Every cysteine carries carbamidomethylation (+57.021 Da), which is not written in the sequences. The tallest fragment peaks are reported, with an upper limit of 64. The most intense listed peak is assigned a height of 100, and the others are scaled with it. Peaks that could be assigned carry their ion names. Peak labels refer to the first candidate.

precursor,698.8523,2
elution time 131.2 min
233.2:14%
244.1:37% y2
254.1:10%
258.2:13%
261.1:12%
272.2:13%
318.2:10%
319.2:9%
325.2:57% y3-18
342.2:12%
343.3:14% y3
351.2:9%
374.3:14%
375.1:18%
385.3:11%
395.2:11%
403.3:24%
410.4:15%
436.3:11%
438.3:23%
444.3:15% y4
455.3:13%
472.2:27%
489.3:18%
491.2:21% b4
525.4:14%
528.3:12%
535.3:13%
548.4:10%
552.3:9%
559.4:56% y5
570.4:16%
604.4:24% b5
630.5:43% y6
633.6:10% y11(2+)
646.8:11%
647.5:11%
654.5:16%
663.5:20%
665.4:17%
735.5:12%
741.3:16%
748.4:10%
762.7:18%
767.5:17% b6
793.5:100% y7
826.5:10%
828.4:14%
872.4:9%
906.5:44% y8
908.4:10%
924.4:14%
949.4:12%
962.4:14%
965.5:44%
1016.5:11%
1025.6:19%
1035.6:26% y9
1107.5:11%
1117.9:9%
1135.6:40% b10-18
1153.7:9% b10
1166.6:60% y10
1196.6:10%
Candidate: MVMELYADTVPK
Chance of being right: 0.99
Modifications: none; Molecular formula: C62H101N13O19S2; Calculated monoisotopic mass: 1395.6778 Da; Share of listed intensity explained: 46%; Bonds covered: 10 of 11; Precursor neutral mass: 1395.690 Da

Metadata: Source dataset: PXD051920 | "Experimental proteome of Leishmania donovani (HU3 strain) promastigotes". The sample comes from Leishmania donovani. Experimental condition: strain: HU3; material: promastigote cells; time: mid-logarithmic growth phase; medium: RPMI with 10% fetal bovine serum and hemin. For digestion, trypsin was used. The measurements were made on LTQ Orbitrap Velos. The fragment scans are low resolution (about ±0.5 m/z).